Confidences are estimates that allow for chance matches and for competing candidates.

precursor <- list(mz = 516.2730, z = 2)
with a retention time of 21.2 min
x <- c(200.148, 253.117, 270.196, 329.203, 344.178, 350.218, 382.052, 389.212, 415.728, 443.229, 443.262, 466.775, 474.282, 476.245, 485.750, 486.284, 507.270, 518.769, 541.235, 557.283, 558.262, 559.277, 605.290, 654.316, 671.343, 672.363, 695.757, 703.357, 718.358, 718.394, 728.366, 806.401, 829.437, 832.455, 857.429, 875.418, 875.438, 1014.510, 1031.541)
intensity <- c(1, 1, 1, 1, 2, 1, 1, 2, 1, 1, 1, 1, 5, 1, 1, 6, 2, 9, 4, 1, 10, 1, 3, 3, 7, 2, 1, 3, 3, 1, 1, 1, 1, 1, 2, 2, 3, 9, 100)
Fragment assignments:
* 474.282 = y3
* 703.357 = y6
* 875.438 = y8
* 443.229 = b5
* 558.262 = b6
* 671.343 = b7
* 857.429 = b8
* 344.178 = y2-NH3
* 541.235 = b6-NH3
* 654.316 = b7-NH3
* 200.148 = a2
* 829.437 = a8
* 507.270 = p-H2O²⁺
* 1031.541 = p
What it could be: {"RATGGDLWR": "very strong, 99%"}
Modifications: none
Molecular formula: C44H70N16O13
Error: +0.6 ppm
Matched intensity: 73%
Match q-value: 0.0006
Neutral mass: 1030.531 Da

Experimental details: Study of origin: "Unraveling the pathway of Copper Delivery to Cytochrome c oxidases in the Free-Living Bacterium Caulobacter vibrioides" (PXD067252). Taxonomy: Caulobacter vibrioides NA1000. The sample: strain: NA1000; material: whole cells. Enzymatic digestion was performed using trypsin. MS used: timsTOF Pro.